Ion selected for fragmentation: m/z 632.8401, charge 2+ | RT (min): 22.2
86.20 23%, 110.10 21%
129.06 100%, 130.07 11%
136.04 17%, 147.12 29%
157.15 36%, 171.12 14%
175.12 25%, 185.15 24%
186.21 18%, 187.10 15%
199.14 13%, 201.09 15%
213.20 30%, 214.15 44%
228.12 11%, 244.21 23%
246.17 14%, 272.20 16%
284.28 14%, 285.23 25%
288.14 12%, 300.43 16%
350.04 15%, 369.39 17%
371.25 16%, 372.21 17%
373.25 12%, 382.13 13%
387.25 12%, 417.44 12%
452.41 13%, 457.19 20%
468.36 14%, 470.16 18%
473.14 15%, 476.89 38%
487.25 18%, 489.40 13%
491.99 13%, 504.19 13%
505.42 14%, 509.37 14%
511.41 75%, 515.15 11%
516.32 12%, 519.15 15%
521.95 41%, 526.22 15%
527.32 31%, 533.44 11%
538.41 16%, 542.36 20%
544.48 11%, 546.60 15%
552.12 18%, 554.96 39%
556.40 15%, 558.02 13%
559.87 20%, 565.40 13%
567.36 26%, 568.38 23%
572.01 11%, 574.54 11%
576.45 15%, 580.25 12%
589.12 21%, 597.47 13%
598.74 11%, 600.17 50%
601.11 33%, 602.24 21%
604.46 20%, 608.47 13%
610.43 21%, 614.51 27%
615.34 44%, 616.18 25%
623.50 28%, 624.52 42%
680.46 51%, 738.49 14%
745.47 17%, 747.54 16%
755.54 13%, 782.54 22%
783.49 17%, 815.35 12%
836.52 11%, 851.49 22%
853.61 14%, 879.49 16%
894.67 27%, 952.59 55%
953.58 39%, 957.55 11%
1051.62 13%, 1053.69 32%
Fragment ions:
Imm-L/I 86.20
a2+ or y1-H2O+ 129.06
Imm-Y 136.04
y1+ 147.12
b2+ 157.15
b3+ 214.15
a4+ 285.23
b6+ 457.19
y3+ 470.16
y8++ 476.89
y10++ 554.96
b7-H2O+ 567.36
y5+ 680.46
y8+ 952.59
y8+ iso1 953.58
y9+ 1051.62
Assignment: GVGVSGKPLC[+57.0215]YK
Reliability: 99%
Elemental formula: C56H93N15O16S; Calculated mass: 1263.6645 Da; Error: +0.9 ppm; Explained intensity: 27%; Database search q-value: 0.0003; Source protein: Peptidyl-prolyl cis-trans isomerase (TGME49_230520, A0A125YLU4); Residues: 110-121; Precursor neutral mass: 1263.666 Da; Order not fixed by the main ion series: G1-V2, S5-G6, P8-L9, C10-Y11

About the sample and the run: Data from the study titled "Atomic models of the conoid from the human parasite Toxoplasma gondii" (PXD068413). Species: Toxoplasma gondii. Digestion protease: trypsin. Which instrument? Orbitrap Eclipse. Fragment masses are of low resolution, good to about 0.5 m/z.